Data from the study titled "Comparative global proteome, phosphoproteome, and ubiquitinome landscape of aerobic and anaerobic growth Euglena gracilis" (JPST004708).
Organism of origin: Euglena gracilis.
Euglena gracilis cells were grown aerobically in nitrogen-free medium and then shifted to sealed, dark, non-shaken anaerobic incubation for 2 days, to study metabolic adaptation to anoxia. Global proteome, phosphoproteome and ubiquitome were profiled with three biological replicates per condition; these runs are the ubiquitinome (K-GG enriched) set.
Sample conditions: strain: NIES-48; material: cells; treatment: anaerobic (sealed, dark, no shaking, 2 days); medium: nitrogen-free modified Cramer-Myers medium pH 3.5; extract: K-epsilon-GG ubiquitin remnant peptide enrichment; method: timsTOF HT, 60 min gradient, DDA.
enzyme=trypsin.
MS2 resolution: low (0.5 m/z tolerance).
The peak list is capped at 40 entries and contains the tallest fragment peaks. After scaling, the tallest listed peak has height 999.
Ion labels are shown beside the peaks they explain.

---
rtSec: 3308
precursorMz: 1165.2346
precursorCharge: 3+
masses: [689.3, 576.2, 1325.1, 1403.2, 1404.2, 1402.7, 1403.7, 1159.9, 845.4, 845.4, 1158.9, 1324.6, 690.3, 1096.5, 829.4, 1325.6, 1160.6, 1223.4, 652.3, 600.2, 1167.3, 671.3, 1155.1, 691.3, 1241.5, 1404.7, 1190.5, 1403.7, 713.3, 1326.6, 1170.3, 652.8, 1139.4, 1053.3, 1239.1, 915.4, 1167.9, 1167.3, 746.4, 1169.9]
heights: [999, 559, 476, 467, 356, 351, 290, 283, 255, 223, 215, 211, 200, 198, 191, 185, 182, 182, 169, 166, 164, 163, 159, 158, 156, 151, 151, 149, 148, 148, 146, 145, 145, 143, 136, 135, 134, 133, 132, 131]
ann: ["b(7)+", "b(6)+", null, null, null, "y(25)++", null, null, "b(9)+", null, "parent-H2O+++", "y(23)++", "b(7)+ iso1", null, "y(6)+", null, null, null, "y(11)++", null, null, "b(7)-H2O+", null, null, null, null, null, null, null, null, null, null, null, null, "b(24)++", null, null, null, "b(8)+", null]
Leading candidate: ASFAAQIGVPIIMHDYLTGGFTANTSLAM[+15.9949]YC[+57.0215]R with an M+1 precursor, probability 0.25; ASFAAQIGVPIIMHDYLTGGFTAN[+0.9840]TSLAM[+15.9949]YC[+57.0215]R, probability 0.20
Observed mass: 3492.682 Da (M+1 peak)